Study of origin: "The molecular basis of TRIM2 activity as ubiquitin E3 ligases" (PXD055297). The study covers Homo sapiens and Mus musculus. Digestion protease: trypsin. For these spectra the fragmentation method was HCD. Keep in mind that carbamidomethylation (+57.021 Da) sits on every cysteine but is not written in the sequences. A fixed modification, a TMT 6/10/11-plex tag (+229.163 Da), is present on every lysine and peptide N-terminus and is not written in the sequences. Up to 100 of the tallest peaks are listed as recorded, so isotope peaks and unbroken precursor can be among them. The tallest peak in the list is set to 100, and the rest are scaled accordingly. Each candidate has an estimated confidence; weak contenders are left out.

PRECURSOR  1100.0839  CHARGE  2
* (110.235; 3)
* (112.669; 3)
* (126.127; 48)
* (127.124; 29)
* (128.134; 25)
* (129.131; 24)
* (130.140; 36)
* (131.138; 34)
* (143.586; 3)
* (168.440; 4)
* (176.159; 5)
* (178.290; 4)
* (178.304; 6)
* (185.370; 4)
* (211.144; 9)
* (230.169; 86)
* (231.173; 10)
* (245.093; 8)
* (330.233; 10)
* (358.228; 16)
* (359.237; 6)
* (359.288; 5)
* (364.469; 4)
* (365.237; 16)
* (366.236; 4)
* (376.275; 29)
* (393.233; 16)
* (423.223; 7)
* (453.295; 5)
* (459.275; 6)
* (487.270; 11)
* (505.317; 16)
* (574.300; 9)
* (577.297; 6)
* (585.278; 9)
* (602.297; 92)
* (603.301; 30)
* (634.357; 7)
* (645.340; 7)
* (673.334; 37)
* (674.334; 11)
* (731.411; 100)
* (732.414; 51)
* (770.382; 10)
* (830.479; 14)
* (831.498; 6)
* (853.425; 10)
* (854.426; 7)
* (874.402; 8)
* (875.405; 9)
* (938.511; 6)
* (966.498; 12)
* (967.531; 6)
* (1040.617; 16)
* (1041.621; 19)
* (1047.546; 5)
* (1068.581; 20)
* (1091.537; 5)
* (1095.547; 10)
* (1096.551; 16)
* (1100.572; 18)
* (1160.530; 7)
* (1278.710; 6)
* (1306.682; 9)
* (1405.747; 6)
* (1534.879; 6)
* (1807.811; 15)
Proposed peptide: QEDAPM[+15.9949]IEPLVPEEK
Posterior probability: 99%
Modified residues: oxidation on M6 | Molecular formula: C91[13C]8H161N19[15N]2O32S | Monoisotopic mass: 2198.1546 Da | Matched intensity: 75% | Order not shown by the fragments: M6-E8, P9-L10
Identified fragments:
reporter 126.127
reporter 127.124
reporter 128.134
reporter 129.131
reporter 130.140
reporter 131.138
int. PL 211.144
cleaved tag 230.169
cleaved tag M+1 231.173
int. PM[+15.9949] 245.093
a1 330.233
b1 358.228
y1 376.275
a2 459.275
b2 487.270
y2 505.317
a3 574.300
b3 602.297
b3 M+1 603.301
y3 634.357
a4 645.340
b4 673.334
b4 M+1 674.334
y4 731.411
y4 M+1 732.414
b5 770.382
y5 830.479
b6-64 853.425
b6-64 M+1 854.426
y7 1040.617
y7 M+1 1041.621
b8-64 1095.547